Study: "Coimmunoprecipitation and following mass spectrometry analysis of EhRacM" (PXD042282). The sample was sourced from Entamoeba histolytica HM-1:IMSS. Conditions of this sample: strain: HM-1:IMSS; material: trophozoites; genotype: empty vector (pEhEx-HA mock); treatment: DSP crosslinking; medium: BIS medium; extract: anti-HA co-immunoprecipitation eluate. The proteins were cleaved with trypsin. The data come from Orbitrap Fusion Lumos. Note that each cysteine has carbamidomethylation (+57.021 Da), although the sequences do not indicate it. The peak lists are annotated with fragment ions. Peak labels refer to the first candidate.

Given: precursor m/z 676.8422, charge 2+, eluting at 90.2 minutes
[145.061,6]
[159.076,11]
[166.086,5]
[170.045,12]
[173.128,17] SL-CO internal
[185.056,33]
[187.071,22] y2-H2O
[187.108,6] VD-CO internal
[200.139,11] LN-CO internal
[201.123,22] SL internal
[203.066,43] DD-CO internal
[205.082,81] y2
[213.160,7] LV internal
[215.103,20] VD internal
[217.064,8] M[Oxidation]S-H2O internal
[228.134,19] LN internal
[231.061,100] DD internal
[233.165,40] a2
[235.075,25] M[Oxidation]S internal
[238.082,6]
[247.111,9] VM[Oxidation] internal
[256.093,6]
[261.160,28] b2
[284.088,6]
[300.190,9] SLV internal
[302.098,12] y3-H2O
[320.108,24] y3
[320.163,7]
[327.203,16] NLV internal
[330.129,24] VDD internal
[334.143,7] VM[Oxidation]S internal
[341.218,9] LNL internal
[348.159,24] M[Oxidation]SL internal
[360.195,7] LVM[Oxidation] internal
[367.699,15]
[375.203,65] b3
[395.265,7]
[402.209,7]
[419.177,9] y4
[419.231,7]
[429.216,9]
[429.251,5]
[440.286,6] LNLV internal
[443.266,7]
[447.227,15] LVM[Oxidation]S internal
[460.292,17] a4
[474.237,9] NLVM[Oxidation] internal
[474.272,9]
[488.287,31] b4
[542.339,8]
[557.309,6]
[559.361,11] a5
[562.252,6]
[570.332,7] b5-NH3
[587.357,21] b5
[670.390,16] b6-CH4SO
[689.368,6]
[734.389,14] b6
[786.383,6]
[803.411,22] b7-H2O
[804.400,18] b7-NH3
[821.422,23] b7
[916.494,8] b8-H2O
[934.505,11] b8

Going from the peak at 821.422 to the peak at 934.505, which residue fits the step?
Observed 113.083, residue mass 113.084, matched to leucine or isoleucine (L/I).

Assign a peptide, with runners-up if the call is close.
{"FLNLVM[Oxidation]SLVDDA": "99%"}

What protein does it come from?
Grainin, putative (EHI_120360, B1N4A1), residues 204 to 215.

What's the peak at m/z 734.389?
Peak m/z 734.389 -> b6: the first 6 residues (FLNLVM), charge 1+.